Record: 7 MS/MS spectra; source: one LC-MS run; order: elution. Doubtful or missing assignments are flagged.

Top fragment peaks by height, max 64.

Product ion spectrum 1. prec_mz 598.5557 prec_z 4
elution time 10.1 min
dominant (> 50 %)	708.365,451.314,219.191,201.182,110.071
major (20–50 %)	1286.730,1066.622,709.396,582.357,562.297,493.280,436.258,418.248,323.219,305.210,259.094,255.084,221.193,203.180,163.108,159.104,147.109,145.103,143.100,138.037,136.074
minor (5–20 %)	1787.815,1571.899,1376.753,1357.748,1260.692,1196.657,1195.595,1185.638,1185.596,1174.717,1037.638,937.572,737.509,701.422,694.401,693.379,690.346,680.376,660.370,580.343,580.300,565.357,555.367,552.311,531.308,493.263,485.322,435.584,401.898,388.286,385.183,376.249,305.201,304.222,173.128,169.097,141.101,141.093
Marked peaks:
451.314,y1 +K(+304.21)
582.357,y2 +M
436.258,b1 +(+304.21)-M
493.280,b2 +G
580.300,b3 +S
708.365,b4 +Q
693.379,y3-17
562.297,b3-18
690.346,b4-18
552.311,a3
305.210,tag ion
Candidate sequences:
1. (+304.21)-MGSQPTASNSSETVQMK(+304.21) (prob. 0.90)
Calculated mass: 2390.2031 Da | Backbone bonds with an ion: 6 of 16 | Order not fixed by the main ion series: P5-Q15

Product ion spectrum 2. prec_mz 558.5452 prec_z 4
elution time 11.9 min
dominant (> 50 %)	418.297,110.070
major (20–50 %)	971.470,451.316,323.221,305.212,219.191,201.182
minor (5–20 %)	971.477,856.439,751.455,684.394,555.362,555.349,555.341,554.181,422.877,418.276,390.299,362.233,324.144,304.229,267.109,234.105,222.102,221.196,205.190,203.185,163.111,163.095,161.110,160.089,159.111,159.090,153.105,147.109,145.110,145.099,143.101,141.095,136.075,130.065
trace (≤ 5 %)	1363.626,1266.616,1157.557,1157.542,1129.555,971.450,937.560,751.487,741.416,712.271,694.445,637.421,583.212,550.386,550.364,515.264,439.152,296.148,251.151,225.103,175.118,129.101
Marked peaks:
451.316,y1 +K(+304.21)
550.386,y2 +V
637.421,y3 +S
694.445,y4 +G
751.455,y5 +G
937.560,y7 +SV
418.297,b1 +(+304.21)-L
555.362,b2 +H
684.394,b3 +E
741.416,b4 +G
856.439,b5 +D
971.477,b6 +D
1157.557,b7 +W
1363.626,b9-18
390.299,a1
1129.555,a7
110.070,H immonium
159.090,W immonium
305.212,tag ion
Candidate sequences:
1. (+304.21)-LHEGDDWHSVGGSVK(+304.21) (prob. 0.99)
Calculated mass: 2230.1592 Da | Backbone bonds with an ion: 13 of 14 | Order not fixed by the main ion series: S9-V10

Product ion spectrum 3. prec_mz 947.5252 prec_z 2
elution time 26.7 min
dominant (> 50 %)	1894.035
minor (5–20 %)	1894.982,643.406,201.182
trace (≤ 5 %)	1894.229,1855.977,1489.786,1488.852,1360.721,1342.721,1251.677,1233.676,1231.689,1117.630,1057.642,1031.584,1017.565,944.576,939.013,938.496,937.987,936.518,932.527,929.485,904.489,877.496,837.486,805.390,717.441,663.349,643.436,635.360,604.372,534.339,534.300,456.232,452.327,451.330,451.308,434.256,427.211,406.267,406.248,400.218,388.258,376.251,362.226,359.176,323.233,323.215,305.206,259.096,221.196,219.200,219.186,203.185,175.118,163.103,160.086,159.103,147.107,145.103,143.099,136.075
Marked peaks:
175.118,y1 +R
643.406,y5
1017.565,y9
1231.689,y11 +TL
1360.721,y12 +E
406.267,b1 +(+304.21)-T
663.349,b3 +QE
877.496,b5 +TL
400.218,y3-17
1342.721,y12-18
1031.584,b7-18
635.360,a3
939.013,precursor-17^2+
1894.035,precursor
Candidate sequences:
1. (+304.21)-TQETLTASDLIIER (prob. 0.90)
Calculated mass: 1893.0362 Da | Backbone bonds with an ion: 6 of 13 | Order not fixed by the main ion series: T4-L5, T6-D9, L10-E13

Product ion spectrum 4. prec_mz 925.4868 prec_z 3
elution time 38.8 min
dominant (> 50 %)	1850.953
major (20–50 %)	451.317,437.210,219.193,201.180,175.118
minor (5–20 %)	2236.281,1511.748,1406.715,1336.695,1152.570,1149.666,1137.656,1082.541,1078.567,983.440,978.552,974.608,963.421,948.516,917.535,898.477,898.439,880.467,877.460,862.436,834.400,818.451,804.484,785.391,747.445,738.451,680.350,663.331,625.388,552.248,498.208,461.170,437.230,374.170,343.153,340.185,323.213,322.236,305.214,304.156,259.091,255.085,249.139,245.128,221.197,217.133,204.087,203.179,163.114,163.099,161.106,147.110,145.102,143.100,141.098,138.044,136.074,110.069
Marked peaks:
451.317,y1 +K(+304.21)
625.388,y3 +SS
877.460,b5
948.516,b6 +A
305.214,tag ion
Candidate sequences:
1. (+304.21)-IQAEMAEEEAPFEVSALSSK(+304.21) (prob. 0.60)
2. other (prob. 0.40)

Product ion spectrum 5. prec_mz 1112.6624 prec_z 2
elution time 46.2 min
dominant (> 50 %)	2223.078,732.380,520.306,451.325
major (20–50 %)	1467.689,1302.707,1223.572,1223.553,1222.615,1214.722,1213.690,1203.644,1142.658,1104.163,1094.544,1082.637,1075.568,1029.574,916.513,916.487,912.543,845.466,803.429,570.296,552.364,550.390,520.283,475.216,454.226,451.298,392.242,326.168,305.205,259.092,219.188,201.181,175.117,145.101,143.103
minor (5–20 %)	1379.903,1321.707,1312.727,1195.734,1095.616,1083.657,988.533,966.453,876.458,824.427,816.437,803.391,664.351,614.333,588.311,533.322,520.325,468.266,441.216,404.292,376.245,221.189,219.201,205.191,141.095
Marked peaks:
451.325,y1 +K(+304.21)
550.390,y2 +V
912.543,y5 +NTF
1082.637,y7 +AV
1195.734,y8 +L
392.242,b1 +(+304.21)-S
520.306,b2 +Q
732.380,b4 +PD
845.466,b5 +L
916.513,b6 +A
1029.574,b7 +I
1142.658,b8 +L
1213.690,b9 +A
533.322,y7-17^2+
1104.163,precursor-17^2+
326.168,int. PDL
454.226,int. QPDL
Candidate sequences:
1. (+304.21)-SQPDLAILAVNTFVK(+304.21) (prob. 0.99)
Calculated mass: 2223.3088 Da | Backbone bonds with an ion: 11 of 14 | Order not fixed by the main ion series: P3-D4, N11-F13

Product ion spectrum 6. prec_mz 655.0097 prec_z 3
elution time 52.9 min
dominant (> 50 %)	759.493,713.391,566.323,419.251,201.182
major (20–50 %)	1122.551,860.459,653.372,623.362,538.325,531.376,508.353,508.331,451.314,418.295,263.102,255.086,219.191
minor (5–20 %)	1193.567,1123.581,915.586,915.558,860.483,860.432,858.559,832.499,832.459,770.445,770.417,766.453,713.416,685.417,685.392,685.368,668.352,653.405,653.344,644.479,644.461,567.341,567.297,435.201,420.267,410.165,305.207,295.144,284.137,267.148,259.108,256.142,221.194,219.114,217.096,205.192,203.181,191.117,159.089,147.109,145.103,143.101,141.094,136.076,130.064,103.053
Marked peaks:
451.314,y1 +K(+304.21)
508.331,y2 +G
623.362,y3 +D
770.445,y4 +F
419.251,b1 +(+304.21)-N
566.323,b2 +F
713.391,b3 +F
860.459,b4 +F
1122.551,b6 +FD
538.325,a2
685.392,a3
832.459,a4
Candidate sequences:
1. (+304.21)-NFFFFDAFDGK(+304.21) (prob. 0.99)
Calculated mass: 1962.0137 Da | Backbone bonds with an ion: 9 of 10 | Order not fixed by the main ion series: F5-D6
Looks chimeric with: (+304.21)-LLLDVGPWLSDK(+304.21) [z=3] - b2 531.376, b3 644.461, y3 653.372, b4 759.493, y4 766.453, b5 858.559

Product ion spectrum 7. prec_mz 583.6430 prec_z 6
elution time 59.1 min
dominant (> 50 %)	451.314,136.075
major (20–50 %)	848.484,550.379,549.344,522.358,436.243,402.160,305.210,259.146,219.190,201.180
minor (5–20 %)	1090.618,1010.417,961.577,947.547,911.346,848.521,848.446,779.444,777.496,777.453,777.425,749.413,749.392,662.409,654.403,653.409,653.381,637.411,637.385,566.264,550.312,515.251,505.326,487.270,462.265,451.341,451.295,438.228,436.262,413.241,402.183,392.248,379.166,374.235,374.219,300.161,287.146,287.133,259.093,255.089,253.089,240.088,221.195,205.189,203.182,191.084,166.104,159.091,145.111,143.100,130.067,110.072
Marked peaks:
451.314,y1 +K(+304.21)
550.379,y2 +V
549.344,b2 +(+304.21)-MI
662.409,b3 +L
777.453,b4 +D
848.484,b5 +A
961.577,b6 +I
1090.618,b7 +E
413.241,int. ILDA
110.072,H immonium
136.075,Y immonium
Candidate sequences:
1. (+304.21)-MILDAIEQVGGIYVVTADHGNAEDMVK(+304.21) (prob. 0.90)
Calculated mass: 3495.8203 Da | Backbone bonds with an ion: 8 of 26 | Order not fixed by the main ion series: M1-I2, Q8-M25

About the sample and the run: Sample species: Arachis hypogaea. Sample conditions: run type: fraction series; material: shell; extract: high-pH reversed-phase peptide fraction; itraq channels: mixed treatment conditions. The proteins underwent trypsin digestion. Mass spectrometer: TripleTOF 5600.